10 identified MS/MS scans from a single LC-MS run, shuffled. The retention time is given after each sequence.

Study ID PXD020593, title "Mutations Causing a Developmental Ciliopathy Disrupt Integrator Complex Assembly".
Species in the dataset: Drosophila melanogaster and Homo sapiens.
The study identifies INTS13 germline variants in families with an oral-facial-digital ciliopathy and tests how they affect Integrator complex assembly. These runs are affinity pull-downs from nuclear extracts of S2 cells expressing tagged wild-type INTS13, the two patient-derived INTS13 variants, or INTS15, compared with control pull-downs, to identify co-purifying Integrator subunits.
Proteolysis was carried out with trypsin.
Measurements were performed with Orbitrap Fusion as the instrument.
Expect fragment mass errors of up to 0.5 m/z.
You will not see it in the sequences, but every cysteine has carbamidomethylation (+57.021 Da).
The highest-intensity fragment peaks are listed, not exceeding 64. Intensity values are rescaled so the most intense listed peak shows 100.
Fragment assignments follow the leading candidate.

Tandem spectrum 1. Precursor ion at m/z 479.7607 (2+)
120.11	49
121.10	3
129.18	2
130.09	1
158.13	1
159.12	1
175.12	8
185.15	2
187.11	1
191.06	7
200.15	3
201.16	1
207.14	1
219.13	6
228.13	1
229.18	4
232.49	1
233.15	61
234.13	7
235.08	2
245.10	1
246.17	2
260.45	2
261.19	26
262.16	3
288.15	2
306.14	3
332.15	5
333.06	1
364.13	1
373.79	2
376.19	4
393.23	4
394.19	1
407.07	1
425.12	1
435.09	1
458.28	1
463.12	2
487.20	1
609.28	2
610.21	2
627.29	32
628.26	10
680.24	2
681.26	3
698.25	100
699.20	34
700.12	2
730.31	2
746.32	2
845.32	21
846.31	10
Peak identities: {"175.12": "y1+", "393.23": "y3+", "627.29": "y5+", "698.25": "y6+", "845.32": "y7+", "261.19": "b2+", "332.15": "b3+", "229.18": "y2-NH3+", "376.19": "y3-NH3+", "463.12": "y4-NH3+", "680.24": "y6-H2O+", "681.26": "y6-NH3+", "233.15": "a2+", "120.11": "F immonium", "394.19": "y3+ isotope", "628.26": "y5+ isotope", "699.20": "y6+ isotope", "846.31": "y7+ isotope"}
Candidates, best first:
1) LFAFSFAR: near certain
Elution time: 27.4 minutes

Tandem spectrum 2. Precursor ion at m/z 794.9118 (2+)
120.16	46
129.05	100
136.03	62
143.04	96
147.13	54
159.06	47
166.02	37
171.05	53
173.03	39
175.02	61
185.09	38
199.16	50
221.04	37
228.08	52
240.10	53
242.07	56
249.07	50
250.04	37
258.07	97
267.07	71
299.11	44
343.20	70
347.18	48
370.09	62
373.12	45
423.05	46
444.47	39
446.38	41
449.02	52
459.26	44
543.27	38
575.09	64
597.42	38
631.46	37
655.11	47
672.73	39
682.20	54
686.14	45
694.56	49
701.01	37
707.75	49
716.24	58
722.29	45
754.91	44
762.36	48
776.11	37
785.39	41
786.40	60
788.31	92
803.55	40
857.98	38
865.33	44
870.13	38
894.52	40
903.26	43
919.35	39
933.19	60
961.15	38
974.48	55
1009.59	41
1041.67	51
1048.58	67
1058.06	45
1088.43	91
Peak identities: {"147.13": "y1+", "459.26": "y4+", "903.26": "y8+", "974.48": "y9+", "1088.43": "y10+", "159.06": "b2+", "129.05": "y1-H2O+", "242.07": "b3-H2O+"}
Candidates, best first:
1) ASTQLNATTELNPTK: near certain
Elution time: 17.6 minutes

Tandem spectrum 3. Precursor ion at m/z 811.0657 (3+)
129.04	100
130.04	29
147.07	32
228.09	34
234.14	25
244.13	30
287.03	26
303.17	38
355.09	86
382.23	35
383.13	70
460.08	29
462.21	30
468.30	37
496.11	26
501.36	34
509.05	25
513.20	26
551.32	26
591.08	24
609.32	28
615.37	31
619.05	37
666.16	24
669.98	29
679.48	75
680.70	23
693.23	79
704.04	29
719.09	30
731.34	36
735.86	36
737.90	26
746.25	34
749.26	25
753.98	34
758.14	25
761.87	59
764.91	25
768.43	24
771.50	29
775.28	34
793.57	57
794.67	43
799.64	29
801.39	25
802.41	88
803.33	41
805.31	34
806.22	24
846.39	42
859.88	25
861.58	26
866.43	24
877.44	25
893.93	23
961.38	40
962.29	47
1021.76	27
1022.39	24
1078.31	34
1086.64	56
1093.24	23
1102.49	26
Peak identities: {"147.07": "y1+", "462.21": "y4+", "591.08": "y5+", "775.28": "y7+", "846.39": "y8+", "961.38": "y9+", "666.16": "y12++", "1021.76": "y18++", "1086.64": "y19++", "501.36": "b8++", "615.37": "b10++", "679.48": "b11++", "735.86": "b12++", "793.57": "b13++", "1078.31": "b19++", "129.04": "y1-H2O+", "771.50": "y14-H2O++", "805.31": "precursor-H2O+++"}
Candidates, best first:
1) MKENNRVEVEQLDAAIEDAEK: near certain
Elution time: 21.5 minutes

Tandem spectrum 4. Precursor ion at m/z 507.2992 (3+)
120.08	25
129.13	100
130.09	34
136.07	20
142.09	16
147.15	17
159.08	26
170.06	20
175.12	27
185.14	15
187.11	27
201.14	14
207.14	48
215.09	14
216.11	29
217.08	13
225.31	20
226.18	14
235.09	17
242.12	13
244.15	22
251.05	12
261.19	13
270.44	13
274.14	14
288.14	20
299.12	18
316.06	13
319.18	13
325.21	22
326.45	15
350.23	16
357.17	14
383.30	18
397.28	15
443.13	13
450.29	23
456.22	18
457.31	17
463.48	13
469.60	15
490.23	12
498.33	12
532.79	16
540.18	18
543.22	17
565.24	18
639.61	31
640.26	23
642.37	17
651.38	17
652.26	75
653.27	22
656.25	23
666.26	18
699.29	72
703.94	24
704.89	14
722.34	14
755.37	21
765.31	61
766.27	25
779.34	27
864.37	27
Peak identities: {"175.12": "y1+", "450.29": "y3+", "565.24": "y4+", "652.26": "y5+", "765.31": "y6+", "383.30": "y6++", "864.37": "y7+", "532.79": "y9++", "639.61": "y11++", "703.94": "y12++", "242.12": "b2+", "357.17": "b3+", "456.22": "b4+", "543.22": "b5+", "656.25": "b6+", "755.37": "b7+", "120.08": "F immonium", "653.27": "y5+ isotope", "766.27": "y6+ isotope"}
Candidates, best first:
1) IKDVSLVLSDFKR: near certain
Elution time: 21.0 minutes

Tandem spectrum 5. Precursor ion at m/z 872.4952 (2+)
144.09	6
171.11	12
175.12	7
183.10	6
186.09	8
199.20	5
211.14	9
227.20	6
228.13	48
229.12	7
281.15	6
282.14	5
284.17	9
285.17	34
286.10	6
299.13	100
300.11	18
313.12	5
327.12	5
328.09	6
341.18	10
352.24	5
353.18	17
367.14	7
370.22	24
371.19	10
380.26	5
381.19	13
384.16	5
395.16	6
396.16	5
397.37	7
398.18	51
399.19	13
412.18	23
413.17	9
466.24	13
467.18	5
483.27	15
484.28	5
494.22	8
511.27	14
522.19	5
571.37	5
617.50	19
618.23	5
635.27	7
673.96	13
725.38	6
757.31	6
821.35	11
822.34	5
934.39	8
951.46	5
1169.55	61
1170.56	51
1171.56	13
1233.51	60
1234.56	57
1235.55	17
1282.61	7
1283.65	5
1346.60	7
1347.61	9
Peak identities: {"175.12": "y1+", "522.19": "y4+", "635.27": "y5+", "821.35": "y6+", "934.39": "y7+", "1233.51": "y10+", "617.50": "y10++", "1346.60": "y11+", "673.96": "y11++", "228.13": "b2+", "299.13": "b3+", "398.18": "b4+", "511.27": "b5+", "618.23": "y5-NH3+", "211.14": "b2-NH3+", "281.15": "b3-H2O+", "380.26": "b4-H2O+", "381.19": "b4-NH3+", "494.22": "b5-NH3+", "370.22": "a4+", "483.27": "a5+", "399.19": "b4+ isotope", "822.34": "y6+ isotope", "1234.56": "y10+ isotope"}
Candidates, best first:
1) LNAVLPTTLWIM[Oxidation]SLR: near certain
Elution time: 35.0 minutes

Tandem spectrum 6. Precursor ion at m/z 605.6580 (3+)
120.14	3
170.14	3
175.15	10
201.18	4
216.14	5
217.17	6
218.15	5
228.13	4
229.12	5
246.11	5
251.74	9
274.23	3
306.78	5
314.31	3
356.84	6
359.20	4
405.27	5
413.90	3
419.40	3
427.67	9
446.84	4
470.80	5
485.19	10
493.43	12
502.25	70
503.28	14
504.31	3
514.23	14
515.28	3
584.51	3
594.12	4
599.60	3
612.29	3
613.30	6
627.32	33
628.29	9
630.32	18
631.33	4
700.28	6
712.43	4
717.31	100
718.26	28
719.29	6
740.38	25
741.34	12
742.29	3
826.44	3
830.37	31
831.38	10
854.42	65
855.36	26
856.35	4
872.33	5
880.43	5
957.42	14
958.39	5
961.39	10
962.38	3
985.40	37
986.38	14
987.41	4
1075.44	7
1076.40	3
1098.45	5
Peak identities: {"175.15": "y1+", "274.23": "y2+", "405.27": "y3+", "502.25": "y4+", "251.74": "y4++", "630.32": "y5+", "717.31": "y6+", "359.20": "y6++", "830.37": "y7+", "961.39": "y8+", "1075.44": "y9+", "514.23": "b4+", "627.32": "b5+", "314.31": "b5++", "740.38": "b6+", "854.42": "b7+", "427.67": "b7++", "985.40": "b8+", "493.43": "b8++", "1098.45": "b9+", "485.19": "y4-NH3+", "612.29": "y5-H2O+", "613.30": "y5-NH3+", "712.43": "a6+", "957.42": "a8+", "503.28": "y4+ isotope", "515.28": "b4+ isotope", "628.29": "b5+ isotope", "631.33": "y5+ isotope", "718.26": "y6+ isotope", "741.34": "b6+ isotope", "831.38": "y7+ isotope", "855.36": "b7+ isotope", "962.38": "y8+ isotope", "986.38": "b8+ isotope", "1076.40": "y9+ isotope"}
Candidates, best first:
1) LREDLINMLSQPMVR: near certain
Elution time: 28.7 minutes

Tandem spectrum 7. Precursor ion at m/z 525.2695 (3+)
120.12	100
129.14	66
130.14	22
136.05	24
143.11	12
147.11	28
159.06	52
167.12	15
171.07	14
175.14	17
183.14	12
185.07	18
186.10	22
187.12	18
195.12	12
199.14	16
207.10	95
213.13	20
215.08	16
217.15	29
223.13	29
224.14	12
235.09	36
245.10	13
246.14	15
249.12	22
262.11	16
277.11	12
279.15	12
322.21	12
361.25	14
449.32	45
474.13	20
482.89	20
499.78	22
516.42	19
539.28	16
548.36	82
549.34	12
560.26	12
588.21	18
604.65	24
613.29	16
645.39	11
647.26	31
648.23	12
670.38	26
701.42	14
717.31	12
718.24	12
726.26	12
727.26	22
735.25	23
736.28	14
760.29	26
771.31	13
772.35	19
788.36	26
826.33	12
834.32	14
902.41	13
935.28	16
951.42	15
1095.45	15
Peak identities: {"175.14": "y1+", "322.21": "y2+", "560.26": "y4+", "647.26": "y5+", "760.29": "y6+", "449.32": "y7++", "499.78": "y8++", "1095.45": "y9+", "548.36": "y9++", "604.65": "y10++", "670.38": "y11++", "235.09": "b2+", "207.10": "a2+", "120.12": "F immonium", "648.23": "y5+ isotope"}
Candidates, best first:
1) SFMLPTHLSTHFR: near certain
Elution time: 21.3 minutes

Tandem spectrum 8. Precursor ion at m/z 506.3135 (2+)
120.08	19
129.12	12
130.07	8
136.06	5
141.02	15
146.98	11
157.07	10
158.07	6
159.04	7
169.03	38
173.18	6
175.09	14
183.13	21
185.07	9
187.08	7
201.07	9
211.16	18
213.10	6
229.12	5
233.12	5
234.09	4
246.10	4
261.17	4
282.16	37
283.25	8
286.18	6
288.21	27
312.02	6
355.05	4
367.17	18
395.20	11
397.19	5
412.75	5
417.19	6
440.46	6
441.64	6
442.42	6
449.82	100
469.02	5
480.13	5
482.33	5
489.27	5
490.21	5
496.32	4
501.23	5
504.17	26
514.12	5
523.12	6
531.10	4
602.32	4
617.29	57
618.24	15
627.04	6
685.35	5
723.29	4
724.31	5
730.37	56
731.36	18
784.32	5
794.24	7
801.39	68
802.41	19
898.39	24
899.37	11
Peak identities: {"175.09": "y1+", "288.21": "y2+", "417.19": "y3+", "504.17": "y4+", "617.29": "y5+", "730.37": "y6+", "801.39": "y7+", "898.39": "y8+", "449.82": "y8++", "211.16": "b2+", "282.16": "b3+", "395.20": "b4+", "724.31": "b7+", "157.07": "y1-H2O+", "784.32": "y7-NH3+", "490.21": "b5-H2O+", "183.13": "a2+", "367.17": "a4+", "618.24": "y5+ isotope", "731.36": "y6+ isotope", "802.41": "y7+ isotope", "899.37": "y8+ isotope"}
Candidates, best first:
1) LPALLSELR: near certain
Elution time: 27.0 minutes

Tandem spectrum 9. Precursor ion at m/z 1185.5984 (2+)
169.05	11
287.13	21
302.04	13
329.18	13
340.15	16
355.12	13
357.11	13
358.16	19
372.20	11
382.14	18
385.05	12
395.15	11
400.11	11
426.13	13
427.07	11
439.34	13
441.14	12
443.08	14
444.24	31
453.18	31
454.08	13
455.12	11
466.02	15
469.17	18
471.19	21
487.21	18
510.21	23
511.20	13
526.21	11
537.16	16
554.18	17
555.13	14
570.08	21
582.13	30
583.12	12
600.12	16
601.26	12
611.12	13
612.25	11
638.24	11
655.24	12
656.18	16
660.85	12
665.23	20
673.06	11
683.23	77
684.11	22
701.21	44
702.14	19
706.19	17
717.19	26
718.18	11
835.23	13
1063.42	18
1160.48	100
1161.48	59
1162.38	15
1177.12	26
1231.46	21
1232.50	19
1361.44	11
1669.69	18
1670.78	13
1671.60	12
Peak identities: {"357.11": "y3+", "444.24": "y4+", "706.19": "y6+", "835.23": "y7+", "1063.42": "y9+", "1160.48": "y10+", "1231.46": "y11+", "1669.69": "y15+", "329.18": "b4+", "400.11": "b5+", "471.19": "b6+", "600.12": "b7+", "701.21": "b8+", "340.15": "y3-NH3+", "426.13": "y4-H2O+", "382.14": "b5-H2O+", "453.18": "b6-H2O+", "582.13": "b7-H2O+", "683.23": "b8-H2O+", "372.20": "a5+", "443.08": "a6+", "454.08": "b6-H2O+ isotope", "583.12": "b7-H2O+ isotope", "684.11": "b8-H2O+ isotope", "702.14": "b8+ isotope", "1161.48": "y10+ isotope", "1232.50": "y11+ isotope", "1670.78": "y15+ isotope"}
Candidates, best first:
1) IGTGAAETPVIEAPPMEFDSPLK: near certain
Elution time: 31.3 minutes

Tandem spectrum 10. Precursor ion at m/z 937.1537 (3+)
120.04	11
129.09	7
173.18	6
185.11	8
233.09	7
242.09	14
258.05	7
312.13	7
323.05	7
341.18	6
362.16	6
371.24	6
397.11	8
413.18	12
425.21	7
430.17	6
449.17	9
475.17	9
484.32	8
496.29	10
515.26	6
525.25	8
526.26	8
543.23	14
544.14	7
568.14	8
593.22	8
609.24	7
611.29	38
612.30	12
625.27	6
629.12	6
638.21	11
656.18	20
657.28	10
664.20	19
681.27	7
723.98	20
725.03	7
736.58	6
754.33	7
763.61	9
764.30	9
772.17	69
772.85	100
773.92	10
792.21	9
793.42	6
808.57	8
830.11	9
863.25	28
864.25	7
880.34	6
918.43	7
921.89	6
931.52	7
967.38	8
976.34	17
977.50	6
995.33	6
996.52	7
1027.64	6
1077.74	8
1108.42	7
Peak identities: {"362.16": "y4+", "449.17": "y5+", "664.20": "y7+", "792.21": "y8+", "397.11": "y8++", "863.25": "y9+", "976.34": "y10+", "611.29": "y12++", "723.98": "y14++", "772.85": "y15++", "830.11": "y16++", "921.89": "y18++", "242.09": "b2+", "543.23": "b5+", "656.18": "b6+", "967.38": "b9+", "638.21": "b6-H2O+", "657.28": "b6+ isotope", "864.25": "y9+ isotope", "977.50": "y10+ isotope"}
Candidates, best first:
1) IQETALPTLLADPPQNMIAQSQSGTGK: near certain
Elution time: 31.1 minutes